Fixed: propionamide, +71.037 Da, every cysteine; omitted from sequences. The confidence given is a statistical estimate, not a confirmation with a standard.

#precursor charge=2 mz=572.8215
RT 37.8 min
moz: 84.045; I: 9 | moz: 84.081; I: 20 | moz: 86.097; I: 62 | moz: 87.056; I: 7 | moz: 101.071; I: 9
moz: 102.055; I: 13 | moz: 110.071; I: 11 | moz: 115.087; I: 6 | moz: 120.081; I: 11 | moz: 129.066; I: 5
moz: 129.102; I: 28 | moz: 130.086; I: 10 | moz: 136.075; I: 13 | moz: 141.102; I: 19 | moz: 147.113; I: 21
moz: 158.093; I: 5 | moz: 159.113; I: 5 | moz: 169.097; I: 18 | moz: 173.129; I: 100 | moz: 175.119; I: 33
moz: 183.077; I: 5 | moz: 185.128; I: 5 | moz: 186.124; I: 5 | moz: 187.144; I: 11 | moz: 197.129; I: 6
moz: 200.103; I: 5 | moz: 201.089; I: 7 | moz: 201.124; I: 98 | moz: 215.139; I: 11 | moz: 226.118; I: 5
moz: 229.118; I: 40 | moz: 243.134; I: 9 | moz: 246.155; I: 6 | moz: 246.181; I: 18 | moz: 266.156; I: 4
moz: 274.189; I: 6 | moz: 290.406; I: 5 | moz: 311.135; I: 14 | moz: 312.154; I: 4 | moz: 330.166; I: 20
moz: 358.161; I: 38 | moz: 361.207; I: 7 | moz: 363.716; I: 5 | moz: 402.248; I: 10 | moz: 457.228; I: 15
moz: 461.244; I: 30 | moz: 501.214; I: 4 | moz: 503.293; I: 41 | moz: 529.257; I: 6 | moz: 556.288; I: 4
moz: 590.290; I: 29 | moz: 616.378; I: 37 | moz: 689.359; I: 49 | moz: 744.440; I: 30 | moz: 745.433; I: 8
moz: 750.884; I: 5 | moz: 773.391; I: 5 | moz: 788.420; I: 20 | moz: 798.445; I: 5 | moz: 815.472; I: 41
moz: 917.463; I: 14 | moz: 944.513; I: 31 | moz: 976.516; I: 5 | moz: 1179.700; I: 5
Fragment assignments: 175.12: y1 +R, 274.19: y2 +V, 402.25: y3 +Q, 503.29: y4 +T, 616.38: y5 +I, 744.44: y6 +Q, 815.47: y7 +A, 944.51: y8 +E, 201.12: b2 +SL, 330.17: b3 +E, 529.26: b5 +AQ, 158.09: y1-NH3, 363.72: y6-H2O²⁺, 798.45: y7-NH3, 312.15: b3-H2O, 173.13: a2, 183.08: internal EA-H2O, 187.14: internal IT-CO, 197.13: internal IT-H2O, 200.10: internal AQ, 201.09: internal EA, 215.14: internal IT, 243.13: internal LE, 84.05: E-H2O immonium, 86.10: L/I immonium, 101.07: Q immonium, 102.06: E immonium
Putative peptide: SLEAQITQVR
Estimated confidence: 99%
Molecular formula: C48H85N15O17
Calculated monoisotopic mass: 1143.6248 Da
Error: +3.2 ppm
Share of listed intensity explained: 55%
Protein: Coiled-coil and C2 domain-containing protein 1B (CC2D1B, F1N7R5)
Protein positions: 575-584
Protein's organism: Bos taurus
Measured neutral mass: 1143.628 Da
Probable second peptide in the scan: DLEVVEGSAAR (2+, m/z 573.29): 229.12: b2, 246.16: y2, 358.16: b3, 457.23: b4, 461.24: y5, 590.29: y6, 689.36: y7, 917.46: y9

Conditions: The material is from Bos taurus. Sample conditions: strain: German Holstein; material: kidney cortex and medulla; medium: total mixed ration, 15% crude protein. Digestion: trypsin. Acquired on Q Exactive HF.